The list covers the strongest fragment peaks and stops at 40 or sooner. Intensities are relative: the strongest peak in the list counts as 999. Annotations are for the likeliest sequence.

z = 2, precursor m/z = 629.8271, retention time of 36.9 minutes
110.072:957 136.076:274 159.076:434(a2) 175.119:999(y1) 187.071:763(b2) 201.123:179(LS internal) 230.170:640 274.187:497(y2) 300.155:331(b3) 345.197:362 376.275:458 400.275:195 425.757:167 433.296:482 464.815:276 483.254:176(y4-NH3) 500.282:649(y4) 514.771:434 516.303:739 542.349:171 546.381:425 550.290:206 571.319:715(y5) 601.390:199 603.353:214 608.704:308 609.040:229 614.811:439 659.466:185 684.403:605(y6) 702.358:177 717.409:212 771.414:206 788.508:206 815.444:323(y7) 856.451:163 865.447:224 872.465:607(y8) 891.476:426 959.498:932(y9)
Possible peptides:
- DALSGMLAPEVR [0.99]
Mods: none
Precursor error: +0.7 ppm
Cleavages seen: 9 of 11
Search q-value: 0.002
Protein match: Translation initiation factor IF-2 (infB, A0A6P1ZGM7)
Location: 866-877
Taxon: Oceanidesulfovibrio marinus
Measured neutral mass: 1257.640 Da

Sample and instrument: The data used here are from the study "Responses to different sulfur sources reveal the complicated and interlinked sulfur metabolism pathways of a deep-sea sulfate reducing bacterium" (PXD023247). Taxon: Oceanidesulfovibrio marinus. The sample: run type: fraction series; strain: CS1; material: cells. The peptides come from proteins digested with trypsin. Instrument = Q Exactive Plus; fragmentation = HCD.